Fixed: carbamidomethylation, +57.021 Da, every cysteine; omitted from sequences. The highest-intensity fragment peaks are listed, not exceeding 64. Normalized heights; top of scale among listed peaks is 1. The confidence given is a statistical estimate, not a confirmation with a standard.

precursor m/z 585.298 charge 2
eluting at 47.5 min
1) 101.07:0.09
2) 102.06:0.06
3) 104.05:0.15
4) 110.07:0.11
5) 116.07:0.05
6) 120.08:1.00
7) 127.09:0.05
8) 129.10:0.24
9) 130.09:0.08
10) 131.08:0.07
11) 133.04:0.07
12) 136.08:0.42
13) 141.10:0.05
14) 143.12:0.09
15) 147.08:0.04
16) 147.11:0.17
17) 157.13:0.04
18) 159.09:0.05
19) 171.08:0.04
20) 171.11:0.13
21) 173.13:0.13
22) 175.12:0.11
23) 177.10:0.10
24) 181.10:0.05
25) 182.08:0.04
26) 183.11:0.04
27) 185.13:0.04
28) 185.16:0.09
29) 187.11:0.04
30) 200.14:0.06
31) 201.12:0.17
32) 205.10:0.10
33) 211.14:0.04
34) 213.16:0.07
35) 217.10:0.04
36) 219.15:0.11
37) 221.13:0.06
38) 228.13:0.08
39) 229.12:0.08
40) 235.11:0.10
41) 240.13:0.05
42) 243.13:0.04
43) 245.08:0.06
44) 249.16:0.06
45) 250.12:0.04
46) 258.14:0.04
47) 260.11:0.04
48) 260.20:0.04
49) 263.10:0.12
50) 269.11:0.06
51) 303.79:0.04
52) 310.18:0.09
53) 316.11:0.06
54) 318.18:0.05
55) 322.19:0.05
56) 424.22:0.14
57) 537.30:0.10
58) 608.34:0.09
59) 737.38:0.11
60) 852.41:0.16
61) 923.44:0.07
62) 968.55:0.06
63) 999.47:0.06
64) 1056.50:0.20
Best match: LGFDEAINYK (prob. 0.99)
Theoretical neutral mass: 1168.5764 Da | Explained intensity: 62% | Cleavages seen: 9 of 9 | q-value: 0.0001 | Specificity: one end was not made by the enzyme
Fragment ions:
1) 101.07:0.09 "unknown"
2) 102.06:0.06 "E immonium"
3) 104.05:0.15 "unknown"
4) 110.07:0.11 "unknown"
5) 116.07:0.05 "unknown"
6) 120.08:1.00 "F immonium"
7) 127.09:0.05 "unknown"
8) 129.10:0.24 "y1-H2O"
9) 130.09:0.08 "y1-NH3"
10) 131.08:0.07 "unknown"
11) 133.04:0.07 "unknown"
12) 136.08:0.42 "Y immonium"
13) 141.10:0.05 "unknown"
14) 143.12:0.09 "a2"
15) 147.08:0.04 "unknown"
16) 147.11:0.17 "y1"
17) 157.13:0.04 "internal AI-CO"
18) 159.09:0.05 "unknown"
19) 171.08:0.04 "unknown"
20) 171.11:0.13 "b2"
21) 173.13:0.13 "unknown"
22) 175.12:0.11 "unknown"
23) 177.10:0.10 "internal GF-CO"
24) 181.10:0.05 "unknown"
25) 182.08:0.04 "unknown"
26) 183.11:0.04 "unknown"
27) 185.13:0.04 "internal AI"
28) 185.16:0.09 "unknown"
29) 187.11:0.04 "unknown"
30) 200.14:0.06 "internal IN-CO"
31) 201.12:0.17 "unknown"
32) 205.10:0.10 "internal GF"
33) 211.14:0.04 "unknown"
34) 213.16:0.07 "unknown"
35) 217.10:0.04 "unknown"
36) 219.15:0.11 "unknown"
37) 221.13:0.06 "unknown"
38) 228.13:0.08 "internal IN"
39) 229.12:0.08 "unknown"
40) 235.11:0.10 "internal FD-CO"
41) 240.13:0.05 "unknown"
42) 243.13:0.04 "unknown"
43) 245.08:0.06 "internal DE"
44) 249.16:0.06 "unknown"
45) 250.12:0.04 "unknown"
46) 258.14:0.04 "unknown"
47) 260.11:0.04 "unknown"
48) 260.20:0.04 "unknown"
49) 263.10:0.12 "internal FD"
50) 269.11:0.06 "unknown"
51) 303.79:0.04 "unknown"
52) 310.18:0.09 "y2"
53) 316.11:0.06 "internal DEA"
54) 318.18:0.05 "b3"
55) 322.19:0.05 "unknown"
56) 424.22:0.14 "y3"
57) 537.30:0.10 "y4"
58) 608.34:0.09 "y5"
59) 737.38:0.11 "y6"
60) 852.41:0.16 "y7"
61) 923.44:0.07 "unknown"
62) 968.55:0.06 "unknown"
63) 999.47:0.06 "y8"
64) 1056.50:0.20 "y9"

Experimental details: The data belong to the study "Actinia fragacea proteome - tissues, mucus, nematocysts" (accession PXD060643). Sample organism: Actinia fragacea. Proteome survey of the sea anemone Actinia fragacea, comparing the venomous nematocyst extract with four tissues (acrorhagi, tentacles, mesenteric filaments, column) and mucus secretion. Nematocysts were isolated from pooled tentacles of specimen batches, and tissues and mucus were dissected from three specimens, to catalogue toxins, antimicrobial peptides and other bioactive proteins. Peptides were produced with trypsin as the protease. Acquisition details: instrument Q Exactive HF, fragmentation HCD.